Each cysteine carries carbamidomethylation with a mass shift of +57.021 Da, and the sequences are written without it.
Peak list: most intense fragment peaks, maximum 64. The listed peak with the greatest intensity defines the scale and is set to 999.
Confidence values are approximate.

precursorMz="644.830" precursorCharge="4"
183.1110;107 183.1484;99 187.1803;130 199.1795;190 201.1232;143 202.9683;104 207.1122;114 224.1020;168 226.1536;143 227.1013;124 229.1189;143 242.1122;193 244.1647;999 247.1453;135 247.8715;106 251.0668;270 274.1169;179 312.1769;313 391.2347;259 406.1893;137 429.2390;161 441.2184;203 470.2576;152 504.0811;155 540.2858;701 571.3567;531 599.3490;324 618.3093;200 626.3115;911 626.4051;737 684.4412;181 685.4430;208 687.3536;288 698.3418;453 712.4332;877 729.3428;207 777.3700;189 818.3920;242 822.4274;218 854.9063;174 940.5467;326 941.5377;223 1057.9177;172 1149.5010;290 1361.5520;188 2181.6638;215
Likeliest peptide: ERISLLLDPGSFVESDMFVEHR [0.90]
Formula: C114H178N30O36S
Monoisotopic mass: 2575.2741 Da
Observed mass: 2575.291 Da
Peak labels: 224.10 = internal-PGS-H2O, 242.11 = internal-PGS, 312.18 = y2, 441.22 = y3, 540.29 = y4, 571.36 = a5, 599.35 = b5, 684.44 = a6, 687.35 = y5, 712.43 = b6, 818.39 = y6, 822.43 = b15++, 940.55 = b8, 1149.50 = y9

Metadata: Species of origin: Homo sapiens. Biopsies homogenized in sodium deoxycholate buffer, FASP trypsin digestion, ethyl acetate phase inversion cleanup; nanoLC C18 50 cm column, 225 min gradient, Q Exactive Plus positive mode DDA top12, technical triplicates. Recorded for this sample: material: colon mucosa biopsy (sigmoid); clinical group: ulcerative colitis (non-inflamed tissue); method: nanoLC C18, Q Exactive Plus, positive DDA, label-free. The sample was digested using trypsin. The data were collected using HCD fragmentation.